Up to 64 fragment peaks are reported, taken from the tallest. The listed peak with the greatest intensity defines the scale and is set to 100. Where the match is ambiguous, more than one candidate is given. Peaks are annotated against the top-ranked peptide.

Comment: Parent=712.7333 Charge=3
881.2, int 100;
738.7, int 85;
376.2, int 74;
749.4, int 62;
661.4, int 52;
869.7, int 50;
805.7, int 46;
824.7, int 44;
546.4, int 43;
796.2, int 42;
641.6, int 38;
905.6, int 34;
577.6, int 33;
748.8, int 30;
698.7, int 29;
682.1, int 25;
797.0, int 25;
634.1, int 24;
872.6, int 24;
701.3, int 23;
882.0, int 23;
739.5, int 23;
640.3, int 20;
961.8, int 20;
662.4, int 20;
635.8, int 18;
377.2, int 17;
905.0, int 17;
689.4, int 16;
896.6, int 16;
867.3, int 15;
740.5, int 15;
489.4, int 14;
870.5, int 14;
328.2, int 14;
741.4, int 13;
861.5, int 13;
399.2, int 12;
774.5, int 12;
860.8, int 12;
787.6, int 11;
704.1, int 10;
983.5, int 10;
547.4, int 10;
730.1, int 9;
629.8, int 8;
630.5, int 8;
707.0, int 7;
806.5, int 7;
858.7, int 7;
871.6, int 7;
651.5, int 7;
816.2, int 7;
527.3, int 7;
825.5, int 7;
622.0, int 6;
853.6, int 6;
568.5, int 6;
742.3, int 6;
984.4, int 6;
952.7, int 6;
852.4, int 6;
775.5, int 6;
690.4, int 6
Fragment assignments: 376.2 -> y1 +K(+229.16); 489.4 -> y2 +L; 546.4 -> y3 +G; 661.4 -> y4 +D; 774.5 -> y5 +L; 577.6 -> y8++ +HQN; 634.1 -> y9++ +L; 698.7 -> y10++ +E; 748.8 -> y11++ +T; 805.7 -> y12++ +I; 869.7 -> y13++ +Q; 905.0 -> y14++ +A; 961.8 -> y15++ +L; 641.6 -> y15+++; 328.2 -> b3 +DVL; 399.2 -> b4 +A; 527.3 -> b5 +Q; 640.3 -> b6 +I; 983.5 -> b9 +TEL; 682.1 -> b12++ +HQN; 738.7 -> b13++ +L; 796.2 -> b14++ +D; 824.7 -> b15++ +G; 881.2 -> b16++ +L; 952.7 -> y15-H2O++; 852.4 -> b8-H2O; 377.2 -> y1 13C; 547.4 -> y3 13C; 662.4 -> y4 13C; 775.5 -> y5 13C; 984.4 -> b9 13C
Candidate sequences:
1) DVLAQITELHQNLDGLK(+229.16) (prob. 99%)
Mods: a TMT 6/10/11-plex tag on K17
Molecular formula: C91[13C]4H159N24[15N]O30
Precursor error: -0.4 ppm
Share of listed intensity explained: 66%
Organism: Homo sapiens
Residues the ladder does not order: D1-V2, H10-N12

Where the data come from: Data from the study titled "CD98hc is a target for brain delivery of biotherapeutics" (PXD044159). The sample originates from Homo sapiens. Digested with trypsin. Which instrument and fragmentation? Orbitrap Fusion and CID. Low-resolution MS/MS; allow 0.5 m/z on fragment masses.